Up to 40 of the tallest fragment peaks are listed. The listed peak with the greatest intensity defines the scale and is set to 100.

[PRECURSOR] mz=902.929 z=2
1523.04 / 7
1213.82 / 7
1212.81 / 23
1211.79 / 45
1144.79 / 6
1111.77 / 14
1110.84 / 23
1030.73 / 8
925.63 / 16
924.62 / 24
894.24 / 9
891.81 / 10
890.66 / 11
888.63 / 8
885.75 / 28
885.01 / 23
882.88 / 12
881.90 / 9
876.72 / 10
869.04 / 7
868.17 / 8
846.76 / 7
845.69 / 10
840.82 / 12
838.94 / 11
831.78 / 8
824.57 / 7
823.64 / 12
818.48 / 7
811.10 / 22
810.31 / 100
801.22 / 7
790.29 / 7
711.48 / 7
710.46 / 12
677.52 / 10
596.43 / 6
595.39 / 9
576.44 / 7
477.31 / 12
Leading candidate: EGPPGGVTWTLDSFADR
P(correct): 0.90
Monoisotopic mass: 1803.8428 Da; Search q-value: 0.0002; Protein: GS catalytic domain-containing protein (SELMODRAFT_73896, D8QQS3); Residues: 141-157; Protein's organism: Selaginella moellendorffii; Observed mass: 1803.843 Da; Order not shown by the fragments: E1-G2, P3-V7, S13-R17
Labelled peaks: b6-H2O (477.31), b7-H2O (576.44), y5 (595.39), b8-H2O (677.52), y6 (710.46), y6 M+1 (711.48), y15-H2O²⁺ (801.22), y15²⁺ (810.31), y7 (823.64), y7 M+1 (824.57), parent-H2O²⁺ (894.24), y8 (924.62), y8 M+1 (925.63), y9 (1110.84), y9 M+1 (1111.77), y10 (1211.79), y10 M+1 (1212.81)

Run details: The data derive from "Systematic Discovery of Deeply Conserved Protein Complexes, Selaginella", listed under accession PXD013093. Sample: Selaginella moellendorffii. Recorded for this sample: run type: fraction series; material: green tissue; extract: native protein extract, size exclusion chromatography; fraction: SEC fraction 06. The protease used was trypsin. Measurements were performed with Orbitrap Fusion Lumos as the instrument. Fragment tolerance: 0.5 m/z.